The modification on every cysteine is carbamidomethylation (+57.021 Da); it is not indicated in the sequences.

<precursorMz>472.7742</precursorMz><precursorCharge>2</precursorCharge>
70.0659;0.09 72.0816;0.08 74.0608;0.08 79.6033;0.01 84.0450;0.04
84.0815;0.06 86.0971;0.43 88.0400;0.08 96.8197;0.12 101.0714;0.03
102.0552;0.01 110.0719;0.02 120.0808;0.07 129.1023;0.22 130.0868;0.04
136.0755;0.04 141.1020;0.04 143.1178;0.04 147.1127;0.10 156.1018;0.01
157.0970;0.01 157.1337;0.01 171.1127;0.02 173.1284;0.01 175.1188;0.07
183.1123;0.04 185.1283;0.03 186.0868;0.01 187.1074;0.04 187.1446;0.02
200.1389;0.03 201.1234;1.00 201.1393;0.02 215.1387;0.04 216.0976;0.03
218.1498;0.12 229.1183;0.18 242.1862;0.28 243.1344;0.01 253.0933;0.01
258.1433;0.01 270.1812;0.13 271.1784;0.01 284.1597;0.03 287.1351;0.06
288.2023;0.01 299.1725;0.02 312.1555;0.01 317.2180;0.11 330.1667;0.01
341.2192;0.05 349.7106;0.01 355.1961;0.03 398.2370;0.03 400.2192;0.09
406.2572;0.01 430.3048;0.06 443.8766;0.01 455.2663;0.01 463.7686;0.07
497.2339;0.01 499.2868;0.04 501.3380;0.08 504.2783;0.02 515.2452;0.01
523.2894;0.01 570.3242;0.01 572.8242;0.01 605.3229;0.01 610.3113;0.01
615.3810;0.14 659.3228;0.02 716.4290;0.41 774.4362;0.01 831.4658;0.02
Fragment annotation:
147.1127	y1+ +K
218.1498	y2+ +A
317.2180	y3+ +V
430.3048	y4+ +L
501.3380	y5+ +A
615.3810	y6+ +N
716.4290	y7+ +T
229.1183	b2+ +DL
330.1667	b3+ +T
515.2452	b5+ +NA
129.1023	y1-H2O+
130.0868	y1-NH3+
200.1389	y2-H2O+
349.7106	y7-H2O++
406.2572	y8-H2O++
312.1555	b3-H2O+
497.2339	b5-H2O+
88.0400	a1+
201.1234	a2+
463.7686	p-H2O++
143.1178	internal VA-CO
157.1337	internal AL-CO
171.1127	internal VA
185.1283	internal AL
186.0868	internal NA
187.1446	internal LT-CO
215.1387	internal LT
216.0976	internal TN
287.1351	internal TNA
299.1725	internal NAL
398.2370	internal NALV
400.2192	internal LTNA
72.0816	imm. V
74.0608	imm. T
84.0815	imm. K-NH3
86.0971	imm. L/I
Top candidate: DLTNALVAK
Match confidence: 99%
Close rivals: n/a
Modified residues: none; Molecular formula: C41H73N11O14; Calculated mass: 943.5338 Da; Precursor error: +0.0 ppm; Matched intensity: 72%; Cleavages seen: 7 of 8; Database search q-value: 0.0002; Precursor neutral mass: 943.534 Da

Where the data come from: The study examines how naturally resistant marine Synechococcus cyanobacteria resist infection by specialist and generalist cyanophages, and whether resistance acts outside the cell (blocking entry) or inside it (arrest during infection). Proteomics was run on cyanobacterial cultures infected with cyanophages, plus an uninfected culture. Proteolysis was carried out with trypsin. Which instrument and fragmentation? Q Exactive and HCD.